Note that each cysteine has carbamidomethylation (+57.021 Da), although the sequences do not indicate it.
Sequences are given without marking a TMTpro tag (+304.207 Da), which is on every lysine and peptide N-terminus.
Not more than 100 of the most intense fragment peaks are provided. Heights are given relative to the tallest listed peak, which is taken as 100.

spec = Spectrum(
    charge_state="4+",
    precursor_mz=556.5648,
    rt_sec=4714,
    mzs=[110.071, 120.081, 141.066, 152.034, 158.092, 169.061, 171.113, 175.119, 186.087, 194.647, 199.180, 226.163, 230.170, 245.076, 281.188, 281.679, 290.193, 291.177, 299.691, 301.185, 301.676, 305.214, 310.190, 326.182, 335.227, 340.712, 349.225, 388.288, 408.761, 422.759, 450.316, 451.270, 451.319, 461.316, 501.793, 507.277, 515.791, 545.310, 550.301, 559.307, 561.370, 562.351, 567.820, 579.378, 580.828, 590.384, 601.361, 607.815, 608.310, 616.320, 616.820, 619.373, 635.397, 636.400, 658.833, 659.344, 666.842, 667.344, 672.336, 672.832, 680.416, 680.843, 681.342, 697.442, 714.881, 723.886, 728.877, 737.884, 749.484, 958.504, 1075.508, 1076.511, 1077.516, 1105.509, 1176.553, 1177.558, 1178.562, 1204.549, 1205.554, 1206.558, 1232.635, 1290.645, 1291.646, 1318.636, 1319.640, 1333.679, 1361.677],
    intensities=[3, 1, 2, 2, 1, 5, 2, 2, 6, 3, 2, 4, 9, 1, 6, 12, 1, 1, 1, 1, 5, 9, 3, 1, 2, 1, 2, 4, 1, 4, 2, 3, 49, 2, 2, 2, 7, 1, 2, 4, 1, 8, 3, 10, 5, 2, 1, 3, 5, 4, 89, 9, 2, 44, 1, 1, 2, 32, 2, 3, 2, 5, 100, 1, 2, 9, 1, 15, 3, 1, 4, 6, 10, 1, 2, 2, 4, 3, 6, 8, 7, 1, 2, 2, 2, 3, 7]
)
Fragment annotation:
ion	m/z
y1	451.32
y1 2+	226.16
y2	579.38
y2 2+	290.19
y3	636.40
y4	749.48
b1	461.32
b2 2+	299.69
b3	697.44
b3 2+	349.23
b4 2+	422.76
b5 2+	451.27
b5 3+	301.19
b6 2+	515.79
b7 2+	559.31
b8	1232.64
b8 2+	616.82
b9	1361.68
b9 2+	681.34
b10 2+	737.88
y2-H2O	561.37
y2-NH3	562.35
y2-NH3 2+	281.68
y3-NH3	619.37
y3-NH3 2+	310.19
y7-NH3 2+	545.31
b2-NH3 2+	291.18
b3-NH3	680.42
b3-NH3 2+	340.71
b6-NH3 2+	507.28
b7-H2O 2+	550.30
b8-H2O 2+	607.82
b8-NH3 2+	608.31
b9-H2O 2+	672.34
b9-NH3 2+	672.83
b10-H2O 2+	728.88
a9	1333.68
int GQ-CO	158.09
int IG	171.11
int GQ	186.09
int DE	245.08
imm H	110.07
imm F	120.08
tag ion	305.21
Call: RHVFGESDELIGQK
Est. probability: 99%
PTMs: only the fixed ones
Formula: C86[13C]14H161N23[15N]4O29
Share of listed intensity explained: 72%

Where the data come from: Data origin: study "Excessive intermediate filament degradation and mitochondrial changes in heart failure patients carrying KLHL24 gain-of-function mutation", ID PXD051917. Source organism: Homo sapiens. Digest: trypsin. Run on Orbitrap Exploris 480, fragmented with HCD.